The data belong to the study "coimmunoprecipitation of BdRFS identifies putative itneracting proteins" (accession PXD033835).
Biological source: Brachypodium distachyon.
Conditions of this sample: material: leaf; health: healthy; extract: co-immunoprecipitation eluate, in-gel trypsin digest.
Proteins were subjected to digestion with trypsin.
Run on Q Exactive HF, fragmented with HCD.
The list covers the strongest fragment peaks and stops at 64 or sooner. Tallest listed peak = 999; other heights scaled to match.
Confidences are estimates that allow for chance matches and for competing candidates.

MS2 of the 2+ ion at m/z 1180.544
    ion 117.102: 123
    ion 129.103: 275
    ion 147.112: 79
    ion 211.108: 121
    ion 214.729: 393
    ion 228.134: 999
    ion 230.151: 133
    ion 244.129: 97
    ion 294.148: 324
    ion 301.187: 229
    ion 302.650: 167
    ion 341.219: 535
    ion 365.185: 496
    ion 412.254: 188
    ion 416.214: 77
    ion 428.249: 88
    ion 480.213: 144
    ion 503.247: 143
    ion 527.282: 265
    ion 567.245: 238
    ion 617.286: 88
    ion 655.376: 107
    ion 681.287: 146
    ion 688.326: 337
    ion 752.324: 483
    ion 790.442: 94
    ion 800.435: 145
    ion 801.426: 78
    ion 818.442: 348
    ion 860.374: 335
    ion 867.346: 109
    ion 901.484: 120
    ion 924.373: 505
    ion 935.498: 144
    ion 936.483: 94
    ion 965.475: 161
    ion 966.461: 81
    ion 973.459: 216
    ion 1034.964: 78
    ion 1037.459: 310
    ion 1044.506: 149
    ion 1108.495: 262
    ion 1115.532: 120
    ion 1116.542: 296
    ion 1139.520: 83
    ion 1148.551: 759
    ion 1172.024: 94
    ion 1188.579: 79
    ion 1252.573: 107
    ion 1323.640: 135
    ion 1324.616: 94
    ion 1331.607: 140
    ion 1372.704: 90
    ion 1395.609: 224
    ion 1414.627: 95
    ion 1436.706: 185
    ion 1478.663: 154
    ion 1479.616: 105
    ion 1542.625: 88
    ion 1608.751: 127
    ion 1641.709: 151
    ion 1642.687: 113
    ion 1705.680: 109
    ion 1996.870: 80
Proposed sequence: VQLADKYM[Oxidation]SEAALGDANSDAM[Oxidation]K
P(correct): 99%
Mods: oxidation on M8 and oxidation on M21
Calculated monoisotopic mass: 2359.0672 Da
Explained intensity: 74%
Source protein: Ribulose bisphosphate carboxylase/oxygenase activase, chloroplastic (LOC100836073, I1IJ15)
Taxon: Brachypodium distachyon
Fragment assignments: y1-H2O = 129.103, y1 = 147.112, b2-NH3 = 211.108, b2 = 228.134, y2-CH4SO = 230.151, int(DK) = 244.129, y2 = 294.148, y3-CH4SO = 301.187, b3 = 341.219, y3 = 365.185, b4 = 412.254, y4-CH4SO = 416.214, int(LADK) = 428.249, y4 = 480.213, y5-CH4SO = 503.247, b5 = 527.282, y5 = 567.245, y6-CH4SO = 617.286, b6 = 655.376, y6 = 681.287, y7-CH4SO = 688.326, y7 = 752.324, a7 = 790.442, b7-H2O = 800.435, b7 = 818.442, y9-CH4SO = 860.374, y8 = 867.346, y9 = 924.373, b8 = 965.475, y10-CH4SO = 973.459, y10 = 1037.459, y11 = 1108.495, y12-CH4SO = 1115.532, parent-NH3^2 = 1172.024, b11 = 1252.573, b12 = 1323.640, y14-CH4SO = 1331.607, b13-CH4SO = 1372.704, y14 = 1395.609, b13 = 1436.706, y15 = 1542.625, b15 = 1608.751, y16-CH4SO = 1641.709